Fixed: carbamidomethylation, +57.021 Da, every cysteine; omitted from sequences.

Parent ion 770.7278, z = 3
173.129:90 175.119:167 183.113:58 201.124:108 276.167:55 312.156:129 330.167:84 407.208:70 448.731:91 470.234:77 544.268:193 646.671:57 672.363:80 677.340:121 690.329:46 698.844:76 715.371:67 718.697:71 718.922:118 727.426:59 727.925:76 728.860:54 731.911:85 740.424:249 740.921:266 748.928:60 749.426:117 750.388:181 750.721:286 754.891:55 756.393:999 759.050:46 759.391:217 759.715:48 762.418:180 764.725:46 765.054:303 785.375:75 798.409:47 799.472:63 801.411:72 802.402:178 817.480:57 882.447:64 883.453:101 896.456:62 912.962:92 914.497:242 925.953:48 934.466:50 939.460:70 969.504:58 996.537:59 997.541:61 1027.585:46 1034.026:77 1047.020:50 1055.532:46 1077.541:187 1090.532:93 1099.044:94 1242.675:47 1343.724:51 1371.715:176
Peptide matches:
1) ISEISLRDLTNEHSK[Carbamyl]HMTR (prob. 90%)
PTMs: carbamylation on K15 | Molecular formula: C95H160N32O33S | Explained intensity: 41% | Bonds covered: 15 of 18 | Protein match: Small ribosomal subunit protein eS1 (rps3ae, Q6LZG0) | Protein positions: 53-71 | Protein's organism: Methanococcus maripaludis | Stretches of unproven order: S5-R7, T10-N11
Fragment annotation: 173.13 is a2, 175.12 is y1, 183.11 is b2-H2O, 201.12 is b2, 276.17 is y2, 312.16 is b3-H2O, 330.17 is b3, 407.21 is y3, 470.23 is y7++, 544.27 is y4, 690.33 is y11-NH3++, 698.84 is y11++, 715.37 is y5, 754.89 is b13++, 764.73 is precursor-H2O+++, 765.05 is precursor-NH3+++, 785.38 is y6-NH3, 798.41 is b14++, 799.47 is b7, 802.40 is y6, 914.50 is b8, 925.95 is y15-NH3++, 934.47 is y15++, 939.46 is y7, 1027.59 is b9, 1047.02 is y17-NH3++, 1055.53 is y17++, 1090.53 is y18-NH3++, 1099.04 is y18++, 1242.68 is b11, 1343.72 is a12, 1371.72 is b12

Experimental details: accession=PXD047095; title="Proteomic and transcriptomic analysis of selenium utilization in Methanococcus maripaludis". Source organism: Methanococcus maripaludis. Sample details: strain: JJ (DSM 2067); genome: CP026606; material: cells; medium: McSe medium. Cleavage enzyme: trypsin. Data were collected with HCD fragmentation on Q Exactive.